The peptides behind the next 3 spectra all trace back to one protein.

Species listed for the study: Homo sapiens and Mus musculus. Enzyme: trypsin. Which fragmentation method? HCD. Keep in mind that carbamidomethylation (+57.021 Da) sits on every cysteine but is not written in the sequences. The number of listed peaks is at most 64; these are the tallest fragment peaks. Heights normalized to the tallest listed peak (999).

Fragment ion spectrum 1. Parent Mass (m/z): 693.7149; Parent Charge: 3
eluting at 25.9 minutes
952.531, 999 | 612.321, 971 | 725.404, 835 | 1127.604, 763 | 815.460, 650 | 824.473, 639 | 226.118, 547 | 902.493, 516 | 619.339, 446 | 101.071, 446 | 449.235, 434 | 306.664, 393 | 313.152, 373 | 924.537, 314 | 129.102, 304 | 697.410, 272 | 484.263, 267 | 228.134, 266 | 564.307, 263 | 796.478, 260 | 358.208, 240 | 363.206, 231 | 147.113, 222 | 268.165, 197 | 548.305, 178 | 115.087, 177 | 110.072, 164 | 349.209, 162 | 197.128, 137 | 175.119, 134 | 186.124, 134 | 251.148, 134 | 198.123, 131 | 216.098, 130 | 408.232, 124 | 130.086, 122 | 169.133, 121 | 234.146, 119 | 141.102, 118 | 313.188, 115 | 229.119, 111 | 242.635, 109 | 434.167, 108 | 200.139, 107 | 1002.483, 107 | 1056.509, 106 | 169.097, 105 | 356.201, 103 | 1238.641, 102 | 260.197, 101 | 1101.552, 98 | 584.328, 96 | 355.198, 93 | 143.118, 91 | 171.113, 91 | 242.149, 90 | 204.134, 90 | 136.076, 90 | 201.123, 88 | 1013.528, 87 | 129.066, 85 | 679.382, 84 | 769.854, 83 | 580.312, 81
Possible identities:
1. RQAQQIVQPQSPVAVSQSK (99%)
Identified fragments:
101.071,imm. Q
129.102,y1-H2O
130.086,y1-NH3
143.118,int VA-CO
147.113,y1
169.133,int PV-CO
171.113,int VA
197.128,int PV
198.123,int QP-CO
200.139,int VQ-CO
216.098,int QS
226.118,int QP
228.134,int VQ
234.146,y2
242.149,int QI
242.635,b4++
268.165,int PVA
306.664,b5++
313.152,int PQS
355.198,int SPVA
356.201,b3
363.206,b6++
408.232,y8++
449.235,y4
484.263,b4
548.305,y5
564.307,y11++
580.312,int PQSPVA
584.328,a5
612.321,b5
619.339,y6
697.410,a6
725.404,b6
796.478,a7
815.460,y8
824.473,b7
902.493,y9
924.537,a8
952.531,b8
1013.528,y10-NH3
1127.604,y11
1238.641,y12-NH3

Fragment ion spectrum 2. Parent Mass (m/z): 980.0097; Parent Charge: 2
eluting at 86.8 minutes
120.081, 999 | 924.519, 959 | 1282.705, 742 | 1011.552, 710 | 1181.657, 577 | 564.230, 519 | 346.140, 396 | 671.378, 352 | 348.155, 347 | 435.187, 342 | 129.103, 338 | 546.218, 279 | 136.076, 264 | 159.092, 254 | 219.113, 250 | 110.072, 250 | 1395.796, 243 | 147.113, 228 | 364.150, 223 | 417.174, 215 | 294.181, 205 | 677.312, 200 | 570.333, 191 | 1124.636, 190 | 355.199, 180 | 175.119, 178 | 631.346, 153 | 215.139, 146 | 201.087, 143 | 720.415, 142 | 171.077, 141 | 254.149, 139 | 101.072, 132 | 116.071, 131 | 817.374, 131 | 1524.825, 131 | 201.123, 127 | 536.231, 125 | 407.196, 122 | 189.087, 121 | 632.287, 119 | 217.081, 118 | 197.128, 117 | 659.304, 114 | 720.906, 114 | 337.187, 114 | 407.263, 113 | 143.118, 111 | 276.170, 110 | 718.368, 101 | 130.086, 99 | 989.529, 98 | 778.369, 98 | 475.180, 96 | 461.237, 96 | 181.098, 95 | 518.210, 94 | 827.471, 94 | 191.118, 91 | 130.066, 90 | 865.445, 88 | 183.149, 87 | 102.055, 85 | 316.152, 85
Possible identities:
1. N(+0.98)TFAEITGLSPGVTYLFK (99%)
Identified fragments:
102.055,imm. E
120.081,imm. F
129.103,y1-H2O
130.086,y1-NH3
136.076,imm. Y
147.113,y1
189.087,a2
191.118,int FA-CO
197.128,int IT-H2O
201.087,int AE
201.123,int LS
215.139,int IT
217.081,b2
219.113,int FA
254.149,int PGV
276.170,y2-H2O
294.181,y2
346.140,b3-H2O
348.155,int FAE
355.199,int GLSP
364.150,b3
407.263,y3
417.174,b4-H2O
435.187,b4
461.237,int FAEI
546.218,b5-H2O
564.230,b5
570.333,y4
631.346,int PGVTYL
659.304,b6-H2O
671.378,y5
677.312,b6
778.369,b7
817.374,b8-H2O
827.471,y7
924.519,y8
1011.552,y9
1124.636,y10
1181.657,y11
1282.705,y12
1395.796,y13
1524.825,y14

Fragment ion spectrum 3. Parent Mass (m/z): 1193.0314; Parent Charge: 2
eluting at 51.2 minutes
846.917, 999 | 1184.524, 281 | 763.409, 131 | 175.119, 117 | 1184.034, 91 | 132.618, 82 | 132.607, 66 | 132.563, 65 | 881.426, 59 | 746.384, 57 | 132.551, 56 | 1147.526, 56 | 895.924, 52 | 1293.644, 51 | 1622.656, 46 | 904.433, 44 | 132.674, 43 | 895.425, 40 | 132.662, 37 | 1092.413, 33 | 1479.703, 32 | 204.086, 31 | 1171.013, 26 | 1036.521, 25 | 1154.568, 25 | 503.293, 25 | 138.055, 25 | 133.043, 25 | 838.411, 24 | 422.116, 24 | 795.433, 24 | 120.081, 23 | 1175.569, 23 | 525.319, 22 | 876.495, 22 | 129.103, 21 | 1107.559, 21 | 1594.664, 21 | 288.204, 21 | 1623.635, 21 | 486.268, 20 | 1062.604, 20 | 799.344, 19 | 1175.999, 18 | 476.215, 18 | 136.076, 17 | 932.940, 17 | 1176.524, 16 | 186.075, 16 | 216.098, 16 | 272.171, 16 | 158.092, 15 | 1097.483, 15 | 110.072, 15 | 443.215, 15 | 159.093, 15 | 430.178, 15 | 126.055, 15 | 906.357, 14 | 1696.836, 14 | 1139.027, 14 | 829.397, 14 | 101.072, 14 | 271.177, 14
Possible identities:
1. CTCVGN(+0.98)GRGEWACIPYSQLR (99%)
Identified fragments:
101.072,imm. Q
133.043,a1
136.076,imm. Y
158.092,y1-NH3
159.093,imm. W
175.119,y1
216.098,int SQ
271.177,y2-NH3
288.204,y2
422.116,b3
476.215,int PYSQ
486.268,y4-NH3
503.293,y4
746.384,y6-NH3
763.409,y6
838.411,y14-NH3++
846.917,y14++
876.495,y7
895.425,y15-H2O++
895.924,y15-NH3++
904.433,y15++
906.357,b8
932.940,y16++
1036.521,y8
1092.413,b10
1107.559,y9
1184.034,parent-H2O++
1184.524,parent-NH3++
1293.644,y10
1479.703,y12
1594.664,a14
1622.656,b14

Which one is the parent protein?
Fibronectin (Fn1, P11276, Mus musculus).